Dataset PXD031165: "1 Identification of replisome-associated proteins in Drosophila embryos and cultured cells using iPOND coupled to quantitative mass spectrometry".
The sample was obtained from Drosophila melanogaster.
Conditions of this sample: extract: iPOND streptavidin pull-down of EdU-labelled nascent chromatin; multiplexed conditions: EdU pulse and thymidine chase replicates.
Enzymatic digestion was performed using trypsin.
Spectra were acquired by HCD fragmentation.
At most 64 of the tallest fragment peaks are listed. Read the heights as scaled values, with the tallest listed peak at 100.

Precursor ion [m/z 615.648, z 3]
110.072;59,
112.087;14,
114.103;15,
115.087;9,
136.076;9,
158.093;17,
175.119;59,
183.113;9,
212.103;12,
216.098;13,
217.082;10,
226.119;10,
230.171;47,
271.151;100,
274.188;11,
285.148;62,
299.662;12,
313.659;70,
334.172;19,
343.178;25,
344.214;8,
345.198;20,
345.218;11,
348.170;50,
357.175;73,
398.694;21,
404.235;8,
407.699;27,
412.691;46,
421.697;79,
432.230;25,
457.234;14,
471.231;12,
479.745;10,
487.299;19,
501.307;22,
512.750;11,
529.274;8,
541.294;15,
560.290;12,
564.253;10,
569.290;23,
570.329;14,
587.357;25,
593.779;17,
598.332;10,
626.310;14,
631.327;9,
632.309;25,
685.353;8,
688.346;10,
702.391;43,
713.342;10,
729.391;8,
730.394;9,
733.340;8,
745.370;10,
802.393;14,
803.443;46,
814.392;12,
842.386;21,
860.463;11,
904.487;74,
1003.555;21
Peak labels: 175.119 y1 | 487.299 y4 | 702.391 y6 | 803.443 y7 | 904.487 y8 | 1003.555 y9 | 345.198 b1 | 432.230 b2 | 569.290 b3 | 285.148 b3++ | 626.310 b4 | 313.659 b4++ | 713.342 b5 | 357.175 b5++ | 842.386 b6 | 421.697 b6++ | 471.231 b7++ | 158.093 y1-NH3 | 598.332 y5-NH3 | 348.170 b5-H2O++ | 412.691 b6-H2O++ | 512.750 b8-H2O++ | 404.235 a2 | 541.294 a3 | 685.353 a5 | 814.392 a6 | 216.098 SQ internal | 217.082 SE internal | 110.072 imm H | 112.087 imm R-NH3 | 230.171 tag ion
Suggested sequence: [TMT6plex]-N[Deamidated]SHGSEVTTSQLQAR 0.98
Modified residues: a TMT 6/10/11-plex tag on the N-terminus and deamidation on N1; Formula: C72[13C]4H126N23[15N]O29; Calculated monoisotopic mass: 1843.9227 Da; Bond coverage: 11 of 14; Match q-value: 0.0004; Stretches of unproven order: S10-Q11, L12-A14